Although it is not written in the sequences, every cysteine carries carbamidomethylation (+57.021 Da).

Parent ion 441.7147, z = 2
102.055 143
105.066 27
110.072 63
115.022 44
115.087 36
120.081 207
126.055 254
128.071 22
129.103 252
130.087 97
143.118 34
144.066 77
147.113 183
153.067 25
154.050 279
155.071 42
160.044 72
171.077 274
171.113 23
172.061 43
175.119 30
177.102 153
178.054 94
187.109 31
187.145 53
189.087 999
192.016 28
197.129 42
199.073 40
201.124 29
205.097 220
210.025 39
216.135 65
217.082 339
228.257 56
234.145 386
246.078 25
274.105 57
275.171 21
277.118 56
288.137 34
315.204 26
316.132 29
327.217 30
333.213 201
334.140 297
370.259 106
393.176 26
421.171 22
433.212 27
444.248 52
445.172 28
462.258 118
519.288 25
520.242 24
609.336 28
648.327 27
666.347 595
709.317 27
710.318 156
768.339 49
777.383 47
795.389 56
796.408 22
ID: SEGFEVSK
Confidence: high
Modifications: none; Chemical formula: C38H59N9O15; Backbone bonds with an ion: 7 of 7; Neutral mass: 881.415 Da; Residues whose order the peaks leave open: none
Assigned peaks:
| m/z | ion |
|---|---|
| 102.055 | imm(E) |
| 120.081 | imm(F) |
| 129.103 | y1-H2O |
| 130.087 | y1-NH3 |
| 147.113 | y1 |
| 177.102 | int GF-CO |
| 187.109 | int VS |
| 189.087 | a2 |
| 199.073 | b2-H2O |
| 205.097 | int GF |
| 216.135 | y2-H2O |
| 217.082 | b2 |
| 234.145 | y2 |
| 274.105 | b3 |
| 277.118 | int FE |
| 315.204 | y3-H2O |
| 316.132 | int EGF-H2O |
| 333.213 | y3 |
| 334.140 | int EGF |
| 393.176 | a4 |
| 421.171 | b4 |
| 433.212 | int GFEV |
| 444.248 | y4-H2O |
| 462.258 | y4 |
| 648.327 | y6-H2O |
| 666.347 | y6 |
| 777.383 | y7-H2O |
| 795.389 | y7 |

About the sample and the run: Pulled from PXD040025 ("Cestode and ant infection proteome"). Origin (species): Temnothorax nylanderi. enzyme=trypsin. Mass spectrometer: Q Exactive HF. Fragmentation method: HCD.